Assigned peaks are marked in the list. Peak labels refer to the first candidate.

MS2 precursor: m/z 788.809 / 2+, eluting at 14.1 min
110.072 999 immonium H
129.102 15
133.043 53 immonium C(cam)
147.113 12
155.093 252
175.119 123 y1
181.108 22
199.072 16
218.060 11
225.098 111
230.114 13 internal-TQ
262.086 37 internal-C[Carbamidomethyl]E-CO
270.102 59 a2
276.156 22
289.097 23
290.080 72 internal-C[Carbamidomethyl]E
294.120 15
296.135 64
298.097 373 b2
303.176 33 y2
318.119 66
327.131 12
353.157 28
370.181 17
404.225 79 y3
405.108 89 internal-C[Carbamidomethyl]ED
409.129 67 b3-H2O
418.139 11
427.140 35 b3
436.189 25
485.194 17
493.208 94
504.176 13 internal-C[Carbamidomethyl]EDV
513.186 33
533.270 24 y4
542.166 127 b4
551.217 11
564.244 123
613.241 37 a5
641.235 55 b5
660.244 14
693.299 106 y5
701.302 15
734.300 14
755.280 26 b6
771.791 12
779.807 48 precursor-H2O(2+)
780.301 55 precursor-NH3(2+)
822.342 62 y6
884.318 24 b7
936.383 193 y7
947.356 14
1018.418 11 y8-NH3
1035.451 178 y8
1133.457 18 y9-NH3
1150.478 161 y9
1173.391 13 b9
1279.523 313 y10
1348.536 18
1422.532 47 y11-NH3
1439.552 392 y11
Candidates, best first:
  HC[Carbamidomethyl]EDVNEC[Carbamidomethyl]ETQR	secure, 99%
Mods: carbamidomethylation on C2 and carbamidomethylation on C8; Backbone bonds with an ion: 11 of 11; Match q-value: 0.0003

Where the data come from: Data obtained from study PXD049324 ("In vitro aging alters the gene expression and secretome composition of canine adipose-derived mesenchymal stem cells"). Material from Canis lupus familiaris was analysed. Experimental condition: strain: adipose-derived mesenchymal stem cells; material: secretome (conditioned culture medium); health: healthy donor; medium: serum-free DMEM low glucose, 48 h; extract: TCA/deoxycholate protein precipitation, trypsin digest. The protein sample was treated with trypsin for digestion. Instrument = Q Exactive Plus.